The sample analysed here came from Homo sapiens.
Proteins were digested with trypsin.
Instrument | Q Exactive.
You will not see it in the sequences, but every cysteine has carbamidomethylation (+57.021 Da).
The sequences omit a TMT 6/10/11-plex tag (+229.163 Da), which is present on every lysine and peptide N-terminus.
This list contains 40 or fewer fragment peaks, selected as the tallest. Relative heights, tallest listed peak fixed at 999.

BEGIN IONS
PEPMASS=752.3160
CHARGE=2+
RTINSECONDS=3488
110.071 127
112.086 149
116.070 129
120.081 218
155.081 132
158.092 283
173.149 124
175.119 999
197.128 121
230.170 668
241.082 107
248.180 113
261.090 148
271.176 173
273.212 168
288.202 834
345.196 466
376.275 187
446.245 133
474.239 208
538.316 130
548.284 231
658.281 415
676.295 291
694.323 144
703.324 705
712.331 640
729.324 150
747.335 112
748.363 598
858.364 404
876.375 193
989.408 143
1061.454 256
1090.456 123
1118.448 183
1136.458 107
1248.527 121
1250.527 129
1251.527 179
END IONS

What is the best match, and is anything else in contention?
DES(+79.97)DAEMELR [99%]

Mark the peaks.
y1 at 175.119, y2 at 288.202, y4 at 548.284, y6 at 748.363, b1 at 345.196, b2 at 474.239, y1-NH3 at 158.092, y2-NH3 at 271.176, y9-H3PO4 at 1061.454, b4-H3PO4 at 658.281, b5-H3PO4 at 729.324, b6-H3PO4 at 858.364, b7-H3PO4 at 989.408, b8-H3PO4 at 1118.448, a2 at 446.245, precursor-H3PO4 2+ at 703.324, int. EM at 261.090, imm. R-NH3 at 112.086, cleaved tag at 230.170

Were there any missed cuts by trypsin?
None were missed.

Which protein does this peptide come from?
Very-long-chain (3R)-3-hydroxyacyl-CoA dehydratase 3 (HACD3, Q9P035), residues 112 to 121.

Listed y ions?
y1, y2, y4 and y6.

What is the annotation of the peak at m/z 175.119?
At m/z 175.119: y1, corresponding to the last residue (R), charge 1+.